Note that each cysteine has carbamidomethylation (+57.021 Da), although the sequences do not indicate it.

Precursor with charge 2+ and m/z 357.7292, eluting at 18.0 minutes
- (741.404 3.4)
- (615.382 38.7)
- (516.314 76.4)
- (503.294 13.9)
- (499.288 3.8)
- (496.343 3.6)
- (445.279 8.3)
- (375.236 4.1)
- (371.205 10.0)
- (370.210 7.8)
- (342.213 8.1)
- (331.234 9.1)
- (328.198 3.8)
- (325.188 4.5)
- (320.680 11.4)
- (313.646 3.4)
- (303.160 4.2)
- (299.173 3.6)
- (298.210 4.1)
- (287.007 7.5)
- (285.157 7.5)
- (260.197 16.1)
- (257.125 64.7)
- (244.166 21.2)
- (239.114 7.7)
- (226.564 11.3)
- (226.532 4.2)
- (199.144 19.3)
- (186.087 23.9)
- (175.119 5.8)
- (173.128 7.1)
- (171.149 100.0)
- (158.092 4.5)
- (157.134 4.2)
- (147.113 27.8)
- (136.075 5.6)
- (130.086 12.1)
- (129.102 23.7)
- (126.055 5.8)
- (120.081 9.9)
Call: VVANAIK (0.99)
Explained intensity: 73% | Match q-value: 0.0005 | From protein: ATPase with chaperone activity, ATP-binding subunit (Ferpe_0227, H9UA35) | Species: Fervidobacterium pennivorans | Measured neutral mass: 713.444 Da | Order not shown by the fragments: none
Annotated peaks: y1-H2O 129.102, y1-NH3 130.086, y1 147.113, int AN-CO 158.092, a2 171.149, int AN 186.087, b2 199.144, int ANA 257.125, y2 260.197, int VAN 285.157, int NAI 299.173, y3 331.234, int ANAI 370.210, y4 445.279, y5-NH3 499.288, y5 516.314, y6 615.382

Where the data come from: Sample from Fervidobacterium pennivorans DSM 9078. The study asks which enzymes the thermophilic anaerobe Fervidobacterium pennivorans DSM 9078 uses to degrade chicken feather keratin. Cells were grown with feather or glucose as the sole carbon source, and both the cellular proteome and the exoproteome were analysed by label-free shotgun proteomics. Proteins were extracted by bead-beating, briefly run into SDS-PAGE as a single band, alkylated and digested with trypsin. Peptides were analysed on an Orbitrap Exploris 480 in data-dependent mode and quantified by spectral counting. Recorded for this sample: strain: DSM 9078; genome: CP003260. Protein digestion was performed with trypsin. Data acquired on Orbitrap Exploris 480.